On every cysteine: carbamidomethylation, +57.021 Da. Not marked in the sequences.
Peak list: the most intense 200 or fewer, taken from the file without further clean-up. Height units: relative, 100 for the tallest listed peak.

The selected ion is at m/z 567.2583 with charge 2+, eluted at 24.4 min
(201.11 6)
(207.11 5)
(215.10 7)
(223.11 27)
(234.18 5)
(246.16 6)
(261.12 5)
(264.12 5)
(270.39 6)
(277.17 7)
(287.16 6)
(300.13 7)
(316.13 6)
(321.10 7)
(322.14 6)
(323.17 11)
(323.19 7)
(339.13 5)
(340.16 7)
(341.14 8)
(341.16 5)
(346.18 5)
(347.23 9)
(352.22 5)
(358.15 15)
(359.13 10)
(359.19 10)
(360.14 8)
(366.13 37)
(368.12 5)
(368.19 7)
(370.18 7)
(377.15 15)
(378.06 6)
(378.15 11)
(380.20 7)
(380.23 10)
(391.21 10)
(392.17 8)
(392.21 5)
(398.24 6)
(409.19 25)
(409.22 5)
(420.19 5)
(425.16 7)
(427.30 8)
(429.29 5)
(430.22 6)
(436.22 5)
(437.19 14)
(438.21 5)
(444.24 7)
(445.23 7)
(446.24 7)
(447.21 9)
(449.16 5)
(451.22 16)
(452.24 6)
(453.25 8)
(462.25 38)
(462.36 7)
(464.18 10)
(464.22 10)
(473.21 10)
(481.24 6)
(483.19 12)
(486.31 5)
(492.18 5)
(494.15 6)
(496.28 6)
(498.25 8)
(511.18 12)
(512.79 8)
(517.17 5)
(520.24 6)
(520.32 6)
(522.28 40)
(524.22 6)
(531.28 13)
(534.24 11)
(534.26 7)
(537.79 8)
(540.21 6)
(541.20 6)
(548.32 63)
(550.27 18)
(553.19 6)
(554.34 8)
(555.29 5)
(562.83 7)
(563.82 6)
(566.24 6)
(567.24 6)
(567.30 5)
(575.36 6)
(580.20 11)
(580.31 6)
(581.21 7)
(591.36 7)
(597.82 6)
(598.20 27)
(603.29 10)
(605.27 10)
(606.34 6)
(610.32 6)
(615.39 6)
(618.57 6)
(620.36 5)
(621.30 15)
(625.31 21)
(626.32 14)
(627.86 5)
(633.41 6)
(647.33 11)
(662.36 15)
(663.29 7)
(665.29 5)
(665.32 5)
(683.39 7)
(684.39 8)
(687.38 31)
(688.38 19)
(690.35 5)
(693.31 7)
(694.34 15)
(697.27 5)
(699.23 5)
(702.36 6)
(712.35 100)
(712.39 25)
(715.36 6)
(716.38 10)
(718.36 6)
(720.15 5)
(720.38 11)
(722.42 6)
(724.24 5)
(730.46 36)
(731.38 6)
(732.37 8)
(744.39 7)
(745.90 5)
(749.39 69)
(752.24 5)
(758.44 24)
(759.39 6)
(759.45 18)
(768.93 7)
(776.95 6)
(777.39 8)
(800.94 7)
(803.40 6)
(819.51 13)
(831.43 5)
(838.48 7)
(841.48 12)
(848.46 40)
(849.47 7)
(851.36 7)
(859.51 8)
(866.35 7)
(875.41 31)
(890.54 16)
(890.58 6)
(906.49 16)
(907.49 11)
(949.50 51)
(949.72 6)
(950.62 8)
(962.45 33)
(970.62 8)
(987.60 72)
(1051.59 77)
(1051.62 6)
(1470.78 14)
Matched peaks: y3 +LSK at 347.23 | y4 +D at 462.25 | y5 +Y at 625.31 | y6 +S at 712.35 | y7 +Y at 875.41 | y7 2+ at 438.21 | y8 +S at 962.45 | y4-H2O at 444.24 | y4-NH3 at 445.23 | y6-H2O at 694.34 | y8-NH3 2+ at 473.21 | y5 M+1 at 626.32
Candidate: GNSYSYDLSK
Estimated confidence: 0.99
PTMs: none
Formula: C49H72N12O19
Calculated mass: 1132.5037 Da
Intensity explained: 14%
Backbone bonds with an ion: 6 of 9
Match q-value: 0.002
Neutral mass: 1132.502 Da
Order not shown by the fragments: G1-N2, L8-K10

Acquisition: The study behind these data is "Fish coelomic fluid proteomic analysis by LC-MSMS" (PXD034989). Proteins were digested with trypsin. The peptides were measured on timsTOF Pro.